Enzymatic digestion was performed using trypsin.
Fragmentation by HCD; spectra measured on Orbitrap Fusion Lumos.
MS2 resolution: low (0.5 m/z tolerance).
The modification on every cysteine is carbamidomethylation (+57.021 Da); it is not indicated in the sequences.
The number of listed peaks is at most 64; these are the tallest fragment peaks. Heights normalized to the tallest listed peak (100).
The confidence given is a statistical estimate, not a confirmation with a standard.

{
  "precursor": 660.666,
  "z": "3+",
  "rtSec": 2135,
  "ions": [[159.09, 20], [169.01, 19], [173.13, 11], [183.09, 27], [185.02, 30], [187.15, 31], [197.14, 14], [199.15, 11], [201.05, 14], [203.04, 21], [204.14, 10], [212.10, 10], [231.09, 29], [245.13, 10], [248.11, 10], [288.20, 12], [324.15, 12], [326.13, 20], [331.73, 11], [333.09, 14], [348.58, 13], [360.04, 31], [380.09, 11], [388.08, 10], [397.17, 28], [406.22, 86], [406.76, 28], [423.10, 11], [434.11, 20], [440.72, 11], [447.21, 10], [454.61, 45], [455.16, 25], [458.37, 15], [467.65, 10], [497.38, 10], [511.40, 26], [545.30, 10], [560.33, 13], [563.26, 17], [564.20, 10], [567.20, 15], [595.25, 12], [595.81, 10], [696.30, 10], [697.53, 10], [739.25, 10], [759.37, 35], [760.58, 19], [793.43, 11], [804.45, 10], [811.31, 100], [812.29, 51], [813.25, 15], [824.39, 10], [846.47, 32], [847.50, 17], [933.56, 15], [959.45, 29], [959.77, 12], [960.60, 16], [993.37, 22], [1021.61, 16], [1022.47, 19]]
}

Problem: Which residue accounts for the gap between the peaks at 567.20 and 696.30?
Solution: The observed gap, 129.10, agrees with the residue mass of glutamate (E), 129.04.

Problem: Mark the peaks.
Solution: 333.09 -> y2 +WK, 563.26 -> y4 +ET, 331.73 -> y5^2 +V, 759.37 -> y6 +P, 846.47 -> y7 +S, 959.45 -> y8 +L, 567.20 -> b5, 696.30 -> b6 +E, 348.58 -> b6^2, 811.31 -> b7 +D, 406.22 -> b7^2, 454.61 -> b8^2 +P, 511.40 -> b9^2 +L, 824.39 -> b15^2, 159.09 -> imm W, 812.29 -> b7+i, 847.50 -> y7+i

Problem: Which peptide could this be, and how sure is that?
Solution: HRGSEEDPLLSPVETWK
Match confidence: very strong

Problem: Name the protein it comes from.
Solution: Rho GTPase-activating protein 5 (ARHGAP5, Q13017), residues 1192 to 1208.

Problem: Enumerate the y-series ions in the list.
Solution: y2, y4, y5, y6, y7 and y8.